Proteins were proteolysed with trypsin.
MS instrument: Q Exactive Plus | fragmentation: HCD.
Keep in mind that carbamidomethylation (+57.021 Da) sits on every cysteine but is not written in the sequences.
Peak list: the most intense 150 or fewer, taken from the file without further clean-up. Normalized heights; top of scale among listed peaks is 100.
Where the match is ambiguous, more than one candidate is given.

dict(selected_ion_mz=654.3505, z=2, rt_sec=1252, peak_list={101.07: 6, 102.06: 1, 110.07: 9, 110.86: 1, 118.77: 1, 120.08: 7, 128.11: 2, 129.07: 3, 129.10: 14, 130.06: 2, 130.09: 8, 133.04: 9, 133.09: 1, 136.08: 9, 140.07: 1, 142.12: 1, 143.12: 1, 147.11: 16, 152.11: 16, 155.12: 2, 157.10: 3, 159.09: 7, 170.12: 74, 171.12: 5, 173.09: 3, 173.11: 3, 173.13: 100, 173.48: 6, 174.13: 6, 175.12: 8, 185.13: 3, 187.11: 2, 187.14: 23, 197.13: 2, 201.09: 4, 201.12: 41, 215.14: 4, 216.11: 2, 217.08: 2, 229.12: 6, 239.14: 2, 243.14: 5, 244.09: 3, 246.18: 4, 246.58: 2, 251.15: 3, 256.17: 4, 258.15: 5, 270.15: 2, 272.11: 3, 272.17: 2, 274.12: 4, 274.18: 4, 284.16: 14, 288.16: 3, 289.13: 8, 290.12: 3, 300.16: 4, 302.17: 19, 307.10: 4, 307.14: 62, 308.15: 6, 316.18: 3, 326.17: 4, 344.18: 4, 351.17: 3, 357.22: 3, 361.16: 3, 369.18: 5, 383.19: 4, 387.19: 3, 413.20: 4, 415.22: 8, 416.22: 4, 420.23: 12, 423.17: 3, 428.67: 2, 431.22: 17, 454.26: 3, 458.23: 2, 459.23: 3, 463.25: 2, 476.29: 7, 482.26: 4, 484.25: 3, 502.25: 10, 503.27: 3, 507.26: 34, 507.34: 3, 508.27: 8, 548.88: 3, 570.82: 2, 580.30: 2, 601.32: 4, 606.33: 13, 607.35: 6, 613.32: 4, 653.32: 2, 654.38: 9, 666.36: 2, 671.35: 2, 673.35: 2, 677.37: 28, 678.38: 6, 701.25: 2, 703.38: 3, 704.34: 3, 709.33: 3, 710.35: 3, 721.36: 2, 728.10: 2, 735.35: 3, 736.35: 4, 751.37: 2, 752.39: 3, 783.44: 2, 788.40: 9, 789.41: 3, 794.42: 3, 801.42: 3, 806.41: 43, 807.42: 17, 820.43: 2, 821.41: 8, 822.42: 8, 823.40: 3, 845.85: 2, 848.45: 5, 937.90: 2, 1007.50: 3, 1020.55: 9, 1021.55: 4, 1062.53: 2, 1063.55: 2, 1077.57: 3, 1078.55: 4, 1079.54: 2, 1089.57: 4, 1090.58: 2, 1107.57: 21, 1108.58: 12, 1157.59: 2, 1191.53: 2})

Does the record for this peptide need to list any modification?
Yes, the peptide has hydroxyisobutyrylation on K4.

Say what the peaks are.
147.11 [y1 +K], 307.14 [y2 +C], 420.23 [y3 +I], 507.26 [y4 +S], 606.33 [y5 +V], 677.37 [y6 +A], 806.41 [y7 +E], 1020.55 [y8 +K[+86.0368]], 1107.57 [y9 +S], 201.12 [b2 +SL], 288.16 [b3 +S], 129.10 [y1-H2O], 130.09 [y1-NH3], 289.13 [y2-H2O], 290.12 [y2-NH3], 788.40 [y7-H2O], 502.25 [y8-NH3^2], 1089.57 [y9-H2O], 270.15 [b3-H2O], 613.32 [b5-H2O], 173.13 [a2], 173.09 [internal-EA-CO], 187.11 [internal-VS], 201.09 [internal-EA], 258.15 [internal-AVS], 274.12 [internal-IC], 274.18 [internal-SK[+86.0368]-CO], 284.16 [internal-SK[+86.0368]-H2O], 300.16 [internal-EAV], 302.17 [internal-SK[+86.0368]], 326.17 [internal-K[+86.0368]E-H2O], 344.18 [internal-K[+86.0368]E], 387.19 [internal-EAVS], 413.20 [internal-SK[+86.0368]E-H2O], 415.22 [internal-K[+86.0368]EA], 431.22 [internal-SK[+86.0368]E], 102.06 [E immonium], 133.04 [C(cam) immonium], 174.13 [a2 isotope], 308.15 [y2 isotope], 508.27 [y4 isotope], 678.38 [y6 isotope], 789.41 [y7-H2O isotope], 807.42 [y7 isotope], 1021.55 [y8 isotope], 1108.58 [y9 isotope]

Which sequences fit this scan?
SLSK[+86.0368]EAVSICK
ID confidence: 90%

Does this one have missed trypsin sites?
No missed cleavages.

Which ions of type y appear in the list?
y1, y2, y3, y4, y5, y6, y7, y8 and y9.

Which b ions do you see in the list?
b2 and b3.